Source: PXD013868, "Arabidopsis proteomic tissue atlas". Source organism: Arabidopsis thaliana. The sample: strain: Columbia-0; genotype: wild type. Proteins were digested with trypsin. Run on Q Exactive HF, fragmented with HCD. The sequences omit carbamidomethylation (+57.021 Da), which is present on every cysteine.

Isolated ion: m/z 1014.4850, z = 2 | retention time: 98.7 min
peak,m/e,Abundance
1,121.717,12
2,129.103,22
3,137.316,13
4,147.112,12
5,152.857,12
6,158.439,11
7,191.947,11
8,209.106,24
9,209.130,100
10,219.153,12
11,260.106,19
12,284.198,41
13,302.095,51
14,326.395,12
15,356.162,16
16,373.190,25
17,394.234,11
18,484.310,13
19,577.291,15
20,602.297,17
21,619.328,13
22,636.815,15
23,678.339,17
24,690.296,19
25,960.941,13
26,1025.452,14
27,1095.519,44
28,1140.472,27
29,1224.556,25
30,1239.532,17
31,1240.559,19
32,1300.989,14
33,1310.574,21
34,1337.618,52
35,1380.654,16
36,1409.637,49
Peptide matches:
- QMLFVVAVDSYDDNGNIK (prob. 90%)
Modified residues: none | Molecular formula: C89H138N22O30S | Theoretical neutral mass: 2026.9670 Da | Error: -5.7 ppm | Bond coverage: 8 of 17
Identified fragments: 147.11 (y1 +K), 1025.45 (y9), 1140.47 (y10 +D), 1239.53 (y11 +V), 1310.57 (y12 +A), 1409.64 (y13 +V), 260.11 (b2 +QM), 373.19 (b3 +L), 619.33 (b5 +FV), 129.10 (y1-H2O), 356.16 (b3-NH3), 602.30 (b5-NH3)